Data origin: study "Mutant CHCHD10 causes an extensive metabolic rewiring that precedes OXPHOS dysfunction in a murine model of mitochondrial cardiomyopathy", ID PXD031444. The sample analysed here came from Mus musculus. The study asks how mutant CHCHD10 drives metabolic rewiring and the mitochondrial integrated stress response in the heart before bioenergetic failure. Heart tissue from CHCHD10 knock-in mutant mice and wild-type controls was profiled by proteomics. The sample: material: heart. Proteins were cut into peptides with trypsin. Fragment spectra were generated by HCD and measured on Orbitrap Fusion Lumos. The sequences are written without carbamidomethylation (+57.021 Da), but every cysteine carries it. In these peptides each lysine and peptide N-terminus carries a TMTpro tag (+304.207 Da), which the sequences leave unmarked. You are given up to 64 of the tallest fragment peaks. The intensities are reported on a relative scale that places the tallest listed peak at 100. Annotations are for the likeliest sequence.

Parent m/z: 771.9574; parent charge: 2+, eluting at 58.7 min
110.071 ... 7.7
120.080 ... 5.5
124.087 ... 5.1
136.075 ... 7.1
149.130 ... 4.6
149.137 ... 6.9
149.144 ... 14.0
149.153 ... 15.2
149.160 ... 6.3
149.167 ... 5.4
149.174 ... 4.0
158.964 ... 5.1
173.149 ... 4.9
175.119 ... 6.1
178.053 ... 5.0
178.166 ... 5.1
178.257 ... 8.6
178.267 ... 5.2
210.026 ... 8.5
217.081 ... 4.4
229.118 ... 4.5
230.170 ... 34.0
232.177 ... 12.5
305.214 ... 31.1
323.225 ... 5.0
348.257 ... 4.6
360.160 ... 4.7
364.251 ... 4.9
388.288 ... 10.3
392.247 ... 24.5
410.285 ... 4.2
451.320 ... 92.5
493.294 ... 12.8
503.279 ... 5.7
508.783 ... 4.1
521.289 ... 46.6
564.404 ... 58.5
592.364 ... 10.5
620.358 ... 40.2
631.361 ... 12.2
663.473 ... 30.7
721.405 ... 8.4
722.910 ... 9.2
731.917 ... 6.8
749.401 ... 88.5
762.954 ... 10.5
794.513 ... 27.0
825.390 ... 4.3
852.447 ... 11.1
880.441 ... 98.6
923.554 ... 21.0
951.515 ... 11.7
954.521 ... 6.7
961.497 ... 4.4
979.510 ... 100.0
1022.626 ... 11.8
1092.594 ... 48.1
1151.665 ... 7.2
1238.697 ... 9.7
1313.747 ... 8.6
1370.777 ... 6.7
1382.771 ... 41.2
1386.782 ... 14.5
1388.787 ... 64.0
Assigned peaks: internal EV at 229.12, intact tag at 305.21, internal VEM at 360.16, a1 at 364.25, b1 at 392.25, y1 at 451.32, a2 at 493.29, b2-H2O at 503.28, b2 at 521.29, y2 at 564.40, a3 at 592.36, b3 at 620.36, y3 at 663.47, a4 at 721.41, b4 at 749.40, precursor-H2O²⁺ at 762.95, y4 at 794.51, a5 at 852.45, b5 at 880.44, y5 at 923.55, a6 at 951.52, b6-H2O at 961.50, b6 at 979.51, y6 at 1022.63, b7 at 1092.59, y7 at 1151.67
Assignment: SEVEMVIK (high)
PTMs: only the fixed ones
Chemical formula: C56[13C]14H121N11[15N]4O20S
Precursor mass error: +1.2 ppm
Matched intensity: 67%
Cleavages seen: 7 of 7
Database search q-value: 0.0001
Protein match: Dystrophin (Dmd, P11531)
Protein positions: 1519-1526
Organism: Mus musculus